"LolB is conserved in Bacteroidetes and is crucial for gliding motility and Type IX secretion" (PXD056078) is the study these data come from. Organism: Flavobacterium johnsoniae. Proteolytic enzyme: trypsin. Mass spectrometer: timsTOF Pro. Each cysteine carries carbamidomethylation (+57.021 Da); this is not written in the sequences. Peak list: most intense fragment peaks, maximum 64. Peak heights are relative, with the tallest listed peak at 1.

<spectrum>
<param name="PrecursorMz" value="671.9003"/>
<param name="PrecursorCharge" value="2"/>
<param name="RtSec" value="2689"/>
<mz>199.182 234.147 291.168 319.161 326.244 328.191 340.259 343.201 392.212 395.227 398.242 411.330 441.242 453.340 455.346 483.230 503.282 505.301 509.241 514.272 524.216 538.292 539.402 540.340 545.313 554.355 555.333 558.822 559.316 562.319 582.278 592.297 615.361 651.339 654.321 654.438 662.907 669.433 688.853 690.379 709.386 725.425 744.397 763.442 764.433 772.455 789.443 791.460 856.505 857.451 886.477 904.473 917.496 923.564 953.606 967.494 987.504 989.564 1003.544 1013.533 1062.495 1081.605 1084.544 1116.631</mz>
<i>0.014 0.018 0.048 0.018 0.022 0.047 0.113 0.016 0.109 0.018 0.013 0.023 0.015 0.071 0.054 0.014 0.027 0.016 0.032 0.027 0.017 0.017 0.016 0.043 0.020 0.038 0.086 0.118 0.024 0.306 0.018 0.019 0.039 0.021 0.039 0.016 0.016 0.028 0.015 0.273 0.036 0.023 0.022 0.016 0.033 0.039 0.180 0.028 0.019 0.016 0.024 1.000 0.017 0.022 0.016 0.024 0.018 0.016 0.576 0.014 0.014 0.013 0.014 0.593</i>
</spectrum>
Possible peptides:
* LILVDVQGLTGSK, 99%
Modifications: none
Formula: C60H107N15O19
Calculated mass: 1341.7868 Da
Matched intensity: 76%
Cleavages seen: 11 of 12
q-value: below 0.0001
Observed mass: 1341.786 Da
Stretches of unproven order: S12-K13
Ions assigned: {"199.182": "a2", "234.147": "y2", "291.168": "y3", "326.244": "int ILV", "340.259": "b3", "392.212": "y4", "395.227": "y8^2", "398.242": "int VQGL", "505.301": "y5", "554.355": "b5", "558.822": "y11^2", "562.319": "y6", "615.361": "y12^2", "662.907": "prec-18^2", "690.379": "y7", "789.443": "y8", "886.477": "y9-18", "904.473": "y9", "1003.544": "y10", "1116.631": "y11"}